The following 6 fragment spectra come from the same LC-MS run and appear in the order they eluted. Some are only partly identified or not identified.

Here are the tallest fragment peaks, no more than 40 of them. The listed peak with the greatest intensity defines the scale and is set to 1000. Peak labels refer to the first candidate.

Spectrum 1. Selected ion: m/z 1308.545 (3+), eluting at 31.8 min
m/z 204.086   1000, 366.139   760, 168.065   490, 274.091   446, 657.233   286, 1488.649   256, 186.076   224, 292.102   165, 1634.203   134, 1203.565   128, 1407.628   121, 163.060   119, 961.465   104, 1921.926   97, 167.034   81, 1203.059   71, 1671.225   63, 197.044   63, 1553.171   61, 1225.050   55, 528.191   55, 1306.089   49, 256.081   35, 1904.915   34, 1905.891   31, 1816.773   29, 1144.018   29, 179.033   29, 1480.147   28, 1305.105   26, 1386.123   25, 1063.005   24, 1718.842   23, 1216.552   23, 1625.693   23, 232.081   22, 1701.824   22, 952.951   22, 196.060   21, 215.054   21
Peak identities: no assignments
Peptide call: no peptide assigned

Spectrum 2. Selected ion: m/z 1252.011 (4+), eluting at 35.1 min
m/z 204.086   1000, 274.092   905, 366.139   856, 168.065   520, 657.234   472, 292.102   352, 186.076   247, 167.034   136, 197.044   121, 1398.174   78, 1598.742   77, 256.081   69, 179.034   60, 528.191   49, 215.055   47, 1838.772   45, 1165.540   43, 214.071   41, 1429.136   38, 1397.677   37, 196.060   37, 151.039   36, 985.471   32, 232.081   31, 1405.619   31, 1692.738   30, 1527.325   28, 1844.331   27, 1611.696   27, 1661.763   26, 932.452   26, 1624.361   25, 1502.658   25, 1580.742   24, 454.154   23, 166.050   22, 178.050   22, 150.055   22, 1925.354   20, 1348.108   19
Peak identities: no assignments
Peptide call: unidentified

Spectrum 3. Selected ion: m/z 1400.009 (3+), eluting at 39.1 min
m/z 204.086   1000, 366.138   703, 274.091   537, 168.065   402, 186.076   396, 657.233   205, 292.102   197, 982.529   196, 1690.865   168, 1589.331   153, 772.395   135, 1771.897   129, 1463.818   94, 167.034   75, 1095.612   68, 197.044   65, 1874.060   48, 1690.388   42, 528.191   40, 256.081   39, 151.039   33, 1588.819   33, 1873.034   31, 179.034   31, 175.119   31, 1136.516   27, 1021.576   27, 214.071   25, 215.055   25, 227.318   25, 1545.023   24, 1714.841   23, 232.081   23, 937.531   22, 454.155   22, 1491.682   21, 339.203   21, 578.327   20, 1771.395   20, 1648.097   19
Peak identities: no assignments
Peptide call: unknown

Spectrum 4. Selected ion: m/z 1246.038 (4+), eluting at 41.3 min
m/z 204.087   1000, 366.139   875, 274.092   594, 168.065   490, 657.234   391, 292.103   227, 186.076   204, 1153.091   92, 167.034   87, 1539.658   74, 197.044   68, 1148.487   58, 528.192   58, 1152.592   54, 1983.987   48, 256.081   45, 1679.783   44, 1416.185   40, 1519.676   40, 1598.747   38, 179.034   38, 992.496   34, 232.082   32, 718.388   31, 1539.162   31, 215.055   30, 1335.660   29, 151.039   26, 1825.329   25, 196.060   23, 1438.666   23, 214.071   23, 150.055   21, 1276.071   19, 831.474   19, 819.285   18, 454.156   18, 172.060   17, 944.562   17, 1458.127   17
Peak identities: no assignments
Peptide call: no confident match

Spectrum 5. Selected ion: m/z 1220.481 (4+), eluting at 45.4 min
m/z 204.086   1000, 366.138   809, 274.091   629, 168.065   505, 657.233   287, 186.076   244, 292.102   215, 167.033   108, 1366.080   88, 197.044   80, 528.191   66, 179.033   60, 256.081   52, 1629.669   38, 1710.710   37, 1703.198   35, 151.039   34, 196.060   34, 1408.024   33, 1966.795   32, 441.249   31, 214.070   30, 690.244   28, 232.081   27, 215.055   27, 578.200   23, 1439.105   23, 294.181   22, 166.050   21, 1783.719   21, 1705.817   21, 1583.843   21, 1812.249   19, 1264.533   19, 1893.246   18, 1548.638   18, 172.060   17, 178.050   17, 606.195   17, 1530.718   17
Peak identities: no assignments
Peptide call: unidentified

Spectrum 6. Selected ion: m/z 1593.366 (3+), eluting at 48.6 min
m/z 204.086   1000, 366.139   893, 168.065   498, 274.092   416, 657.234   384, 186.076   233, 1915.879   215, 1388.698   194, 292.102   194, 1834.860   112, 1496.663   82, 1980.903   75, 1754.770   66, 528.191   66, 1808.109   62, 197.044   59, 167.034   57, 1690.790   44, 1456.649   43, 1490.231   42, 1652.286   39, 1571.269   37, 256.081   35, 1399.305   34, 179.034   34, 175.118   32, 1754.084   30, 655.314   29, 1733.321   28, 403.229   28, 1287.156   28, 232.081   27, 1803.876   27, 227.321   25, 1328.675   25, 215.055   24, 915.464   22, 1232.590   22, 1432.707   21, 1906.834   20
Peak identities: HexNAc oxonium at 204.086, HexHexNAc oxonium at 366.139, HexNAc-2H2O oxonium at 168.065, NeuAc-H2O oxonium at 274.092, HexHexNAcNeuAc oxonium at 657.234, HexNAc-H2O oxonium at 186.076, Y1^2 at 1388.698, NeuAc oxonium at 292.102, Hex2HexNAc oxonium at 528.191, y14 at 1690.790, Y2^2 at 1490.231, Y4^2 at 1652.286, Y3^2 at 1571.269, y1 at 175.118, y5 at 655.314, Y5^2 at 1733.321, y3 at 403.229, Y0^2 at 1287.156, y15 at 1803.876, y7 at 915.464, y10 at 1232.590, y12 at 1432.707
Peptide call: VTQN(+2204.77)LTLIEESLTSEFIHDIDR
Match confidence: highly likely, 90%
Elemental formula: C196H317N35O101

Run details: Experimental condition: material: plasma. Proteins were cut into peptides with trypsin. Fragmentation was done with HCD.